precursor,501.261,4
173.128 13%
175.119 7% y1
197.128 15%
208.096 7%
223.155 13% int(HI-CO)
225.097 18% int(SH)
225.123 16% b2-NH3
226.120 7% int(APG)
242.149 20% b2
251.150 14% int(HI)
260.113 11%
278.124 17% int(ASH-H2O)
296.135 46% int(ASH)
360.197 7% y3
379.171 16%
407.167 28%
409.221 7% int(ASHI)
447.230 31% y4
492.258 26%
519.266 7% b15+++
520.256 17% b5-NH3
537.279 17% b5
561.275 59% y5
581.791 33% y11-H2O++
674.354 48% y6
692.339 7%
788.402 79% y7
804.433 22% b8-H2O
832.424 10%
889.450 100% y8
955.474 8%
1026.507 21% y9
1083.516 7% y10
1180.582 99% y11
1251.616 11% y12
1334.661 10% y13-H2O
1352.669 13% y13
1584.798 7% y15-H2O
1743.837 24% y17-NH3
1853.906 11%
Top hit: LQASHITAPGHTNLNSQGR
P(correct): 99%
Molecular formula: C83H136N30O28

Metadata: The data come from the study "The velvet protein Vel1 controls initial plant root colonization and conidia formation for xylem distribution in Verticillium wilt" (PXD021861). Material from Verticillium dahliae JR2 was analysed. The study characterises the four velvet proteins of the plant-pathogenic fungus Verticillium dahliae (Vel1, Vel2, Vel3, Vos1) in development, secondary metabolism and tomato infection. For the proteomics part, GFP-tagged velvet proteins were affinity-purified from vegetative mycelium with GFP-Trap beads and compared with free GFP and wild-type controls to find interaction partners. Mycelium grown 72 h in potato dextrose medium; lysate GFP-Trap pull-down, glycine elution, chloroform-methanol precipitation, RapiGest, trypsin digestion, StageTip cleanup; nanoLC on PepMap C18 50 cm column, Q Exactive HF, HCD, label-free quantification. Proteins were proteolysed with trypsin. Instrument used: Q Exactive HF. The software merged each recognised isotope cluster into one peak at charge 1.